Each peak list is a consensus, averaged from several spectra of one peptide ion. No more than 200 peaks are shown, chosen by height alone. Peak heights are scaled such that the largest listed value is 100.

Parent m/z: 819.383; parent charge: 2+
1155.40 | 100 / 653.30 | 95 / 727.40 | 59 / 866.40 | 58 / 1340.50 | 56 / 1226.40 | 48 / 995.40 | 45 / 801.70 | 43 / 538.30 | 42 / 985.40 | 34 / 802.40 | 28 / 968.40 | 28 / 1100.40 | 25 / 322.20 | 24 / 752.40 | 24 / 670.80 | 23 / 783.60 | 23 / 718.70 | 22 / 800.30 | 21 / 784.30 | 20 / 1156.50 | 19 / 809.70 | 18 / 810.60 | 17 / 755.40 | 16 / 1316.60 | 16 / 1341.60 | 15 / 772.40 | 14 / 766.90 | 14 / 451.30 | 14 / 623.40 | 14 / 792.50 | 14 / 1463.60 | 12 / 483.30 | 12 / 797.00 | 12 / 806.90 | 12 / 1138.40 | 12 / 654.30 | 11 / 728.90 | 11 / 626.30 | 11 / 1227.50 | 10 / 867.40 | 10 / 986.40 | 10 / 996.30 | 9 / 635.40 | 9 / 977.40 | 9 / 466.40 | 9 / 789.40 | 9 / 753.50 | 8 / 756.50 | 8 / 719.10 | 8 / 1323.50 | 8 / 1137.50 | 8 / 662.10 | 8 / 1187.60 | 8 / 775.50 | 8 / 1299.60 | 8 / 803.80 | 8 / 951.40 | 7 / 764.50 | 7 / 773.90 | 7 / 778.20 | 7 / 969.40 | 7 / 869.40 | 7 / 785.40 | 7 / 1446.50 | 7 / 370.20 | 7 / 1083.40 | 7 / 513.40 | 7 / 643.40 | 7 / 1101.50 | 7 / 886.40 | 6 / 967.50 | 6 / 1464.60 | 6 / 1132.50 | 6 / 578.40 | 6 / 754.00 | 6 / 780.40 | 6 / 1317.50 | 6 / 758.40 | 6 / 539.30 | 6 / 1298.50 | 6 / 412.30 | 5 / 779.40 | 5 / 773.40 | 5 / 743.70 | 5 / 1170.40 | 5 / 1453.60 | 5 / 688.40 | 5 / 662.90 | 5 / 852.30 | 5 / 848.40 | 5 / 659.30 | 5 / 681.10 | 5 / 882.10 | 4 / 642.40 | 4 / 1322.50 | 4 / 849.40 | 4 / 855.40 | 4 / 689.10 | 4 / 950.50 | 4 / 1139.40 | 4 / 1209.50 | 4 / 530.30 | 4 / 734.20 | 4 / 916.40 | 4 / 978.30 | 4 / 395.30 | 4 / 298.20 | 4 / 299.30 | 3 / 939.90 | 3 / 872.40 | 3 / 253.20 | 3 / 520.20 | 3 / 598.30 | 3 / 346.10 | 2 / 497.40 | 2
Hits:
  ALINAC[+57.0215]ENVDSEFR, near certain
Modifications: carbamidomethylation on C6; Formula: C68H108N20O25S; Monoisotopic mass: 1636.7515 Da; Share of listed intensity explained: 68%; Source protein: C-1-tetrahydrofolate synthase, cytoplasmic (SPBC839.16, Q8WZJ7); Residues: 803-816
Fragment assignments:
- 322.20: y2
- 451.30: y3
- 538.30: y4
- 653.30: y5
- 752.40: y6
- 866.40: y7
- 995.40: y8
- 1155.40: y9
- 1226.40: y10
- 1340.50: y11
- 670.80: y11 2+
- 1453.60: y12
- 727.40: y12 2+
- 784.30: y13 2+
- 298.20: b3
- 412.30: b4
- 483.30: b5
- 643.40: b6
- 772.40: b7
- 886.40: b8
- 985.40: b9
- 1100.40: b10
- 1187.60: b11
- 1316.60: b12
- 1463.60: b13
- 520.20: y4-H2O
- 848.40: y7-H2O
- 977.40: y8-H2O
- 1137.50: y9-H2O
- 1138.40: y9-NH3
- 1209.50: y10-NH3
- 1322.50: y11-H2O
- 1323.50: y11-NH3
- 395.30: b4-NH3
- 626.30: b6-NH3
- 755.40: b7-NH3
- 869.40: b8-NH3
- 967.50: b9-H2O
- 968.40: b9-NH3
- 1083.40: b10-NH3
- 1170.40: b11-NH3
- 1298.50: b12-H2O
- 1299.60: b12-NH3
- 539.30: y4 13C
- 654.30: y5 13C
- 753.50: y6 13C
- 756.50: b7-NH3 13C
- 773.40: b7 13C
- 867.40: y7 13C
- 969.40: b9-NH3 13C
- 986.40: b9 13C
- 996.30: y8 13C
- 1101.50: b10 13C
- 1139.40: y9-NH3 13C
- 1156.50: y9 13C
- 1227.50: y10 13C
- 1317.50: b12 13C
- 1341.60: y11 13C
- 1464.60: b13 13C

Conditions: The biological material was derived from Schizosaccharomyces pombe. Peptide fragmentation: CID. The fragment scans are low resolution (about ±0.5 m/z).